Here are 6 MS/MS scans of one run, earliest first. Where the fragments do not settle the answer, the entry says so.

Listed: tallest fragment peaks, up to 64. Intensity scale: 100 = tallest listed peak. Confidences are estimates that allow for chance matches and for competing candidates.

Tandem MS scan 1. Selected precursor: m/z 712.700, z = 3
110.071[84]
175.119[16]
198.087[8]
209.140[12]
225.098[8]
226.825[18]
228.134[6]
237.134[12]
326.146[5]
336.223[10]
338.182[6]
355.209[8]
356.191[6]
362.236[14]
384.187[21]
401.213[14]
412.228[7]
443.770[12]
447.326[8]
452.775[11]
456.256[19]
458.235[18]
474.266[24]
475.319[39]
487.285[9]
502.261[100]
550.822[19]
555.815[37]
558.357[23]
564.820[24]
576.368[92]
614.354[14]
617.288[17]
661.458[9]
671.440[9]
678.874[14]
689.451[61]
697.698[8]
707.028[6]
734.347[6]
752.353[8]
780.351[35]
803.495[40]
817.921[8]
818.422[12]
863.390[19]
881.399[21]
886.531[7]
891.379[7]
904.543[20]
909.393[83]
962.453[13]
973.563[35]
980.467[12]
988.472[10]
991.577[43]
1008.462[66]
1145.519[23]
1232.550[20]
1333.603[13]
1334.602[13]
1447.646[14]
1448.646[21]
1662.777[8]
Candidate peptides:
#1 [TMTpro]-GITINTSHVEYDTPT[Formyl]R [80%]
#2 [TMTpro]-GITINTSHVEYDT[Formyl]PTR [10%]
These differ only in where the modification sits.
Assignments, taking the likeliest candidate:
110.071[84] imm. H
175.119[16] y1
198.087[8] ?
209.140[12] int HV-28
225.098[8] int SH
226.825[18] ?
228.134[6] int IN
237.134[12] int HV
326.146[5] int TSH
336.223[10] ?
338.182[6] ?
355.209[8] ?
356.191[6] ?
362.236[14] b1
384.187[21] y3-17
401.213[14] y3
412.228[7] ?
443.770[12] ?
447.326[8] a2
452.775[11] ?
456.256[19] ?
458.235[18] ?
474.266[24] ?
475.319[39] b2
487.285[9] ?
502.261[100] y4
550.822[19] ?
555.815[37] b8-18(2+)
558.357[23] b3-18
564.820[24] b8(2+)
576.368[92] b3
614.354[14] b9(2+)
617.288[17] y5
661.458[9] a4
671.440[9] b4-18
678.874[14] b10(2+)
689.451[61] b4
697.698[8] ?
707.028[6] parent-17(3+)
734.347[6] ?
752.353[8] ?
780.351[35] y6
803.495[40] b5
817.921[8] b12(2+)
818.422[12] b12(2+) 13C
863.390[19] ?
881.399[21] ?
886.531[7] b6-18
891.379[7] y7-18
904.543[20] b6
909.393[83] y7
962.453[13] ?
973.563[35] b7-18
980.467[12] ?
988.472[10] ?
991.577[43] b7
1008.462[66] y8
1145.519[23] y9
1232.550[20] y10
1333.603[13] y11
1334.602[13] y11 13C
1447.646[14] y12
1448.646[21] y12 13C
1662.777[8] ?

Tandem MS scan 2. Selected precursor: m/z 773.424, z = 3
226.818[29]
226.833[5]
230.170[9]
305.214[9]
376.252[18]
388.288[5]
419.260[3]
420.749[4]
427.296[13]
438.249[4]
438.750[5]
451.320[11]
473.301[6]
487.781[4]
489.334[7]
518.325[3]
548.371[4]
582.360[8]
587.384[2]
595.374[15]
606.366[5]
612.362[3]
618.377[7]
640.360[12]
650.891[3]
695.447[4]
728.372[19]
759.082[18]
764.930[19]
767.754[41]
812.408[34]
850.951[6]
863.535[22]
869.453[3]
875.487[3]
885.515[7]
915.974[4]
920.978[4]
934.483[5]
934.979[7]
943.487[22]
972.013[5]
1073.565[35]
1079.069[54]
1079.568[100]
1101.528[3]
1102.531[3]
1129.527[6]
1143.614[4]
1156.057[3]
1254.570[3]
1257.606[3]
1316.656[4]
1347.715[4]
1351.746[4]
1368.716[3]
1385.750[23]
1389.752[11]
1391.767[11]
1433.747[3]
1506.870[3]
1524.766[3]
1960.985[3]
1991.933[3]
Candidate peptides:
#1 [TMTpro]-ALEGDTSEIGRPAIMK[TMTpro] with a sodium ion in place of a proton (+21.982 Da) (unlocalised) [90%]
Assignments:
226.818[29] ?
226.833[5] ?
230.170[9] ?
305.214[9] intact tag
376.252[18] b1
388.288[5] ?
419.260[3] ?
420.749[4] ?
427.296[13] ?
438.249[4] ?
438.750[5] ?
451.320[11] y1
473.301[6] ?
487.781[4] ?
489.334[7] b2
518.325[3] ?
548.371[4] ?
582.360[8] y2
587.384[2] ?
595.374[15] y8(2+)
606.366[5] ?
612.362[3] ?
618.377[7] b3
640.360[12] ?
650.891[3] y9-18(2+)
695.447[4] y3
728.372[19] b11(2+)
759.082[18] ?
764.930[19] ?
767.754[41] parent-17(3+)
812.408[34] b5
850.951[6] y13(2+)
863.535[22] y5
869.453[3] ?
875.487[3] ?
885.515[7] ?
915.974[4] ?
920.978[4] ?
934.483[5] b15(2+)
934.979[7] b15(2+) 13C
943.487[22] ?
972.013[5] y15(2+)
1073.565[35] ?
1079.069[54] ?
1079.568[100] ?
1101.528[3] a8
1102.531[3] a8 13C
1129.527[6] b8
1143.614[4] ?
1156.057[3] ?
1254.570[3] ?
1257.606[3] ?
1316.656[4] ?
1347.715[4] ?
1351.746[4] ?
1368.716[3] ?
1385.750[23] ?
1389.752[11] ?
1391.767[11] ?
1433.747[3] ?
1506.870[3] y11
1524.766[3] ?
1960.985[3] ?
1991.933[3] ?

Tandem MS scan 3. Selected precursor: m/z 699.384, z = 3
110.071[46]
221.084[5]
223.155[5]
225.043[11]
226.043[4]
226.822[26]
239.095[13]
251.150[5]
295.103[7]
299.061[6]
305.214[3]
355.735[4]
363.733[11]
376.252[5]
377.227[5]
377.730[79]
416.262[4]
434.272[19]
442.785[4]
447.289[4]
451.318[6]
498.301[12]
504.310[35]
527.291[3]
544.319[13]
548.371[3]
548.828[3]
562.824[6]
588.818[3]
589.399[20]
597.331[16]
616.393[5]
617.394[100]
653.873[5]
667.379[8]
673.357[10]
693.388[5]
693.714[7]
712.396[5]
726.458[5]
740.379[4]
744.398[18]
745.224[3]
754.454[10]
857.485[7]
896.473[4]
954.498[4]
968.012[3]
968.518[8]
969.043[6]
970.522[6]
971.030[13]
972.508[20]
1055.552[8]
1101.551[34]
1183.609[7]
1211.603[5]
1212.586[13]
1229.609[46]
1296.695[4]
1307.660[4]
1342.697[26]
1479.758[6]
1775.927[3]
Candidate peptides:
#1 [TMTpro]-AAGLHLQES[Formyl]IAEQGALR [90%]
Mods: a TMTpro tag on the N-terminus and formylation on S9; Chemical formula: C84[13C]7H151N25[15N]2O29
Assignments:
110.071[46] imm. H
221.084[5] ?
223.155[5] int LH-28
225.043[11] ?
226.043[4] ?
226.822[26] ?
239.095[13] ?
251.150[5] int LH
295.103[7] ?
299.061[6] ?
305.214[3] intact tag
355.735[4] ?
363.733[11] ?
376.252[5] b1
377.227[5] ?
377.730[79] b5(2+)
416.262[4] y4
434.272[19] b6(2+)
442.785[4] ?
447.289[4] b2
451.318[6] ?
498.301[12] b7(2+)
504.310[35] b3
527.291[3] y5-17
544.319[13] y5
548.371[3] ?
548.828[3] ?
562.824[6] b8(2+)
588.818[3] ?
589.399[20] a4
597.331[16] ?
616.393[5] ?
617.394[100] b4
653.873[5] ?
667.379[8] ?
673.357[10] y6
693.388[5] parent-18(3+)
693.714[7] parent-17(3+)
712.396[5] b11(2+)
726.458[5] a5
740.379[4] y13(2+)
744.398[18] y7
745.224[3] ?
754.454[10] b5
857.485[7] y8
896.473[4] ?
954.498[4] y9-18
968.012[3] ?
968.518[8] ?
969.043[6] ?
970.522[6] ?
971.030[13] ?
972.508[20] y9
1055.552[8] ?
1101.551[34] y10
1183.609[7] ?
1211.603[5] y11-18
1212.586[13] y11-17
1229.609[46] y11
1296.695[4] ?
1307.660[4] ?
1342.697[26] y12
1479.758[6] y13
1775.927[3] ?

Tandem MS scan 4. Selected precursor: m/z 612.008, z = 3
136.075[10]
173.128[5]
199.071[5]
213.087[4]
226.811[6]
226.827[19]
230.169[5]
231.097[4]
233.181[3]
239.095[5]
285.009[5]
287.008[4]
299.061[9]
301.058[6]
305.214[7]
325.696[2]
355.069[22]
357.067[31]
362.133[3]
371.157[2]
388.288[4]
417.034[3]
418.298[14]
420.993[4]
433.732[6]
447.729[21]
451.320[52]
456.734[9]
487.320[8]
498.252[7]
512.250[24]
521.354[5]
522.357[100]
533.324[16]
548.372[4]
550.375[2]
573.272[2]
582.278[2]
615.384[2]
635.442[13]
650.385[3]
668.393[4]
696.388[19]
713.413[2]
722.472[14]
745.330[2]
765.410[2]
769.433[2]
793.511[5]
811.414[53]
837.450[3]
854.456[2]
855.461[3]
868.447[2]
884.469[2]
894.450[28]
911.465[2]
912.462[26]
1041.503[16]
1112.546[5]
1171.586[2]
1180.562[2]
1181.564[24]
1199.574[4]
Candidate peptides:
#1 [TMTpro]-LS[Formyl]YDTEASIAK[TMTpro] [85%]
#2 something unlisted [15%]
Mods: a TMTpro tag on the N-terminus, formylation on S2 and a TMTpro tag on K11; Chemical formula: C69[13C]14H134N14[15N]4O27
Assignments:
136.075[10] imm. Y
173.128[5] ?
199.071[5] ?
213.087[4] int TE-18
226.811[6] ?
226.827[19] ?
230.169[5] ?
231.097[4] int TE
233.181[3] ?
239.095[5] ?
285.009[5] ?
287.008[4] ?
299.061[9] ?
301.058[6] ?
305.214[7] intact tag
325.696[2] ?
355.069[22] ?
357.067[31] ?
362.133[3] ?
371.157[2] ?
388.288[4] ?
417.034[3] ?
418.298[14] b1
420.993[4] ?
433.732[6] ?
447.729[21] ?
451.320[52] y1
456.734[9] ?
487.320[8] ?
498.252[7] ?
512.250[24] ?
521.354[5] ?
522.357[100] y2
533.324[16] b2
548.372[4] ?
550.375[2] ?
573.272[2] ?
582.278[2] ?
615.384[2] ?
635.442[13] y3
650.385[3] ?
668.393[4] a3
696.388[19] b3
713.413[2] ?
722.472[14] y4
745.330[2] ?
765.410[2] ?
769.433[2] ?
793.511[5] y5
811.414[53] b4
837.450[3] ?
854.456[2] ?
855.461[3] ?
868.447[2] ?
884.469[2] a5
894.450[28] b5-18
911.465[2] ?
912.462[26] b5
1041.503[16] b6
1112.546[5] b7
1171.586[2] a8
1180.562[2] ?
1181.564[24] b8-18
1199.574[4] b8

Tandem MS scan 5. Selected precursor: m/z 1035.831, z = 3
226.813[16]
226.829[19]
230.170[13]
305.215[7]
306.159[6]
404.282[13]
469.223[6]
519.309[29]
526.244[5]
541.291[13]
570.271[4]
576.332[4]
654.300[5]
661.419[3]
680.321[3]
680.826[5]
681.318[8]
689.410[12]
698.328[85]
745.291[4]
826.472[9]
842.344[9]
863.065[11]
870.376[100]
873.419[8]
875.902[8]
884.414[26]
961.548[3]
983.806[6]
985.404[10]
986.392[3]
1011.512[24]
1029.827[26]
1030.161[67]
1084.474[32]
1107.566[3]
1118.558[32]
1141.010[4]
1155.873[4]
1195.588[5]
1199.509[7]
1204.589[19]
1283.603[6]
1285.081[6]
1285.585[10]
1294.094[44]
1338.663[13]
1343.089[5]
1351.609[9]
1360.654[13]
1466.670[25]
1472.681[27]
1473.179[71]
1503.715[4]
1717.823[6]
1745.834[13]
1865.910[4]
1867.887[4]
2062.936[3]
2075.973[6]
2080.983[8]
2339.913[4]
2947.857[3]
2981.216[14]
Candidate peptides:
#1 [TMTpro]-VDGLHYFSDNK[TMTpro]DVDGDQTYMR plus a sodium ion in place of a proton (+21.982 Da), site not determined [90%]
Assignments:
226.813[16] ?
226.829[19] ?
230.170[13] ?
305.215[7] intact tag
306.159[6] y2
404.282[13] b1
469.223[6] y3
519.309[29] b2
526.244[5] ?
541.291[13] ?
570.271[4] y4
576.332[4] b3
654.300[5] ?
661.419[3] a4
680.321[3] y5-18
680.826[5] b9(2+)
681.318[8] ?
689.410[12] b4
698.328[85] y5
745.291[4] ?
826.472[9] b5
842.344[9] ?
863.065[11] y19(3+)
870.376[100] y7
873.419[8] y12(2+)
875.902[8] ?
884.414[26] ?
961.548[3] ?
983.806[6] ?
985.404[10] y8
986.392[3] ?
1011.512[24] b12(2+)
1029.827[26] parent-18(3+)
1030.161[67] parent-17(3+)
1084.474[32] y9
1107.566[3] ?
1118.558[32] b14(2+)
1141.010[4] ?
1155.873[4] ?
1195.588[5] b16-18(2+)
1199.509[7] y10
1204.589[19] b16(2+)
1283.603[6] ?
1285.081[6] y19-18(2+)
1285.585[10] y19-17(2+)
1294.094[44] y19(2+)
1338.663[13] ?
1343.089[5] y20-17(2+)
1351.609[9] y20(2+)
1360.654[13] b9
1466.670[25] ?
1472.681[27] ?
1473.179[71] ?
1503.715[4] ?
1717.823[6] ?
1745.834[13] y12
1865.910[4] ?
1867.887[4] ?
2062.936[3] ?
2075.973[6] ?
2080.983[8] ?
2339.913[4] ?
2947.857[3] ?
2981.216[14] ?

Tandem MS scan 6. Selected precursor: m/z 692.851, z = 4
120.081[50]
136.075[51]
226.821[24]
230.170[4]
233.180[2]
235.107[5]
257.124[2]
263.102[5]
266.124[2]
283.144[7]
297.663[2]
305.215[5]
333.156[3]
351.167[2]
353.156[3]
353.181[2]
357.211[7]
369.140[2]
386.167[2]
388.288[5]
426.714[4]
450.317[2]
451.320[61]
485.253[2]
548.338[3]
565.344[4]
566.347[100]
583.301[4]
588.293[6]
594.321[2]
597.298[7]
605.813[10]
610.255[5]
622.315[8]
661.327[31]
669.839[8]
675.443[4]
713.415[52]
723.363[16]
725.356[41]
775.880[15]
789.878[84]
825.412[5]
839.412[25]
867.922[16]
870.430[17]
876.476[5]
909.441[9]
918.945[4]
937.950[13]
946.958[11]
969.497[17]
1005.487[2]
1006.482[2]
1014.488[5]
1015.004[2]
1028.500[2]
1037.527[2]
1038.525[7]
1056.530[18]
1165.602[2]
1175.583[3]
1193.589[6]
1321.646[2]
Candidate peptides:
#1 [TMTpro]-D[Dehydrated]GYTFVSHQQEVGTGYFDK[TMTpro] [80%]
#2 something unlisted [20%]
Assignments:
120.081[50] imm. F
136.075[51] imm. Y
226.821[24] ?
230.170[4] ?
233.180[2] ?
235.107[5] int FD-28
257.124[2] int QQ
263.102[5] int FD
266.124[2] int HQ
283.144[7] ?
297.663[2] ?
305.215[5] intact tag
333.156[3] ?
351.167[2] ?
353.156[3] int SHQ
353.181[2] ?
357.211[7] y3(2+)
369.140[2] ?
386.167[2] int QQE
388.288[5] ?
426.714[4] ?
450.317[2] ?
451.320[61] y1
485.253[2] ?
548.338[3] y2-18
565.344[4] ?
566.347[100] y2
583.301[4] ?
588.293[6] b8-18(2+)
594.321[2] a3
597.298[7] b8(2+)
605.813[10] ?
610.255[5] ?
622.315[8] b3
661.327[31] b9(2+)
669.839[8] ?
675.443[4] ?
713.415[52] y3
723.363[16] b4
725.356[41] b10(2+)
775.880[15] ?
789.878[84] b11(2+)
825.412[5] ?
839.412[25] b12(2+)
867.922[16] b13(2+)
870.430[17] b5
876.476[5] y4
909.441[9] b14-18(2+)
918.945[4] ?
937.950[13] b15-18(2+)
946.958[11] b15(2+)
969.497[17] b6
1005.487[2] ?
1006.482[2] ?
1014.488[5] ?
1015.004[2] y15-17(2+)
1028.500[2] ?
1037.527[2] ?
1038.525[7] b7-18
1056.530[18] b7
1165.602[2] a8
1175.583[3] b8-18
1193.589[6] b8
1321.646[2] b9

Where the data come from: The sample was digested using trypsin. These spectra were measured on Orbitrap Fusion Lumos.